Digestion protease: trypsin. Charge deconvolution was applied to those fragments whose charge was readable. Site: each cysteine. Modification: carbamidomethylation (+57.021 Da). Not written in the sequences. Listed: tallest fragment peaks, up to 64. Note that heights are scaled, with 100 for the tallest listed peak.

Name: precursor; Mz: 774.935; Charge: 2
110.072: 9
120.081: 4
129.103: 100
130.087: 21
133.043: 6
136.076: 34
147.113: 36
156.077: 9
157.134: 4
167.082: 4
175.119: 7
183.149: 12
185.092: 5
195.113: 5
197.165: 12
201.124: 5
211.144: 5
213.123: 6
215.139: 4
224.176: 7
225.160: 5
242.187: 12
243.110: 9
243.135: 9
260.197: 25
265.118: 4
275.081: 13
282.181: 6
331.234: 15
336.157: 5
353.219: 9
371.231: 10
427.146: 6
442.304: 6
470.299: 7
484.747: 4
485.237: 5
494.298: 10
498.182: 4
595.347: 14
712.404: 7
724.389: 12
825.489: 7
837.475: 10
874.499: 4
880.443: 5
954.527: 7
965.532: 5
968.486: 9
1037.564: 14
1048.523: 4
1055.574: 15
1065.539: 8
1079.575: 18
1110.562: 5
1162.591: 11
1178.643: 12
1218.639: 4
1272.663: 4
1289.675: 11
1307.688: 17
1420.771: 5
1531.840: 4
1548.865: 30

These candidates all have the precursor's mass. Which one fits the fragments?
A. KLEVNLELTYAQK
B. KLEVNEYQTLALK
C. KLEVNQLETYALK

KLEVNQLETYALK, labeled C. Number of matched b and y ions: 9 for A, 13 for B and 21 for C.

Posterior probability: 0.99
Peak labels:
147.113 → y1
260.197 → y2
331.234 → y3
494.298 → y4
595.347 → y5
724.389 → y6
837.475 → y7
965.532 → y8
1079.575 → y9
1178.643 → y10
1307.688 → y11
1420.771 → y12
242.187 → b2
371.231 → b3
470.299 → b4
712.404 → b6
825.489 → b7
954.527 → b8
1055.574 → b9
1218.639 → b10
1289.675 → b11
129.103 → y1-H2O
130.087 → y1-NH3
224.176 → b2-H2O
225.160 → b2-NH3
353.219 → b3-H2O
1037.564 → b9-H2O
442.304 → a4
1548.865 → precursor
215.139 → int(LE-CO)
243.110 → int(NQ)
243.135 → int(LE)
265.118 → int(TY)
336.157 → int(TYA)
485.237 → int(NQLE)
136.076 → imm Y